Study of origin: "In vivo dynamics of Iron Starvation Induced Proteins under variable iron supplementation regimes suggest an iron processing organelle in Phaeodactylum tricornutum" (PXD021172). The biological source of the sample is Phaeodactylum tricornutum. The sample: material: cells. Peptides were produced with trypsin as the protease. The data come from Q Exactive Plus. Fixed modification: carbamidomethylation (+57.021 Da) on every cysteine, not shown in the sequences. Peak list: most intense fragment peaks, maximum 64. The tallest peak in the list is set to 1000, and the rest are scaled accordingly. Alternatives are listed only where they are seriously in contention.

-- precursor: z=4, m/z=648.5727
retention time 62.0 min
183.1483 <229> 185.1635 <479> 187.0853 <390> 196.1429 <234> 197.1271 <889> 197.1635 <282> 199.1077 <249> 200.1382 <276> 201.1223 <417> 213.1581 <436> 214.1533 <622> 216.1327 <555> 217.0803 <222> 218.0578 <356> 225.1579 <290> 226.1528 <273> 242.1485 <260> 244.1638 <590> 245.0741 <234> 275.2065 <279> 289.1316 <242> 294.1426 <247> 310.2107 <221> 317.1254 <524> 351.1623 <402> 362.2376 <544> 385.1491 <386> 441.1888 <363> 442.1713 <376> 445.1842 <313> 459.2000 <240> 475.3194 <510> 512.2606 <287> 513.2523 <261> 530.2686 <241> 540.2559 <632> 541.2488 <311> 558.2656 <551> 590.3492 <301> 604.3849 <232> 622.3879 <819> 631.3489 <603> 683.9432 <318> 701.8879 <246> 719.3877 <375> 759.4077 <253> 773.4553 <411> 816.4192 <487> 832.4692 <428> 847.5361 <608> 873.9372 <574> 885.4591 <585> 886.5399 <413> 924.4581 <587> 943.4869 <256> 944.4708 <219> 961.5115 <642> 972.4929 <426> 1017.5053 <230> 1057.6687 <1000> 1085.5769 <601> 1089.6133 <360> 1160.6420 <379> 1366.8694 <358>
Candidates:
  QICGVWTDNDELAKEIEDISKK [99%]
Mods: only the fixed ones
Molecular formula: C111H179N29O40S
Monoisotopic mass: 2590.2585 Da
Mass error: +1.2 ppm
Matched intensity: 40%
Bond coverage: 17 of 21
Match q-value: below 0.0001
From protein: Cytosol aminopeptidase domain-containing protein (PTTT1_LOCUS52134, A0A8J9XCY1)
Location: 332-353
Species: Phaeodactylum tricornutum
Measured neutral mass: 2590.262 Da
What each peak is: 275.2065 = y2, 362.2376 = y3, 475.3194 = y4, 590.3492 = y5, 719.3877 = y6, 832.4692 = y7, 961.5115 = y8, 1089.6133 = y9, 1160.6420 = y10, 701.8879 = y12++, 759.4077 = y13++, 816.4192 = y14++, 873.9372 = y15++, 924.4581 = y16++, 1017.5053 = y17++, 242.1485 = b2, 459.2000 = b4, 558.2656 = b5, 385.1491 = b3-NH3, 441.1888 = b4-H2O, 442.1713 = b4-NH3, 540.2559 = b5-H2O, 214.1533 = a2, 530.2686 = a5, 317.1254 = internal CGV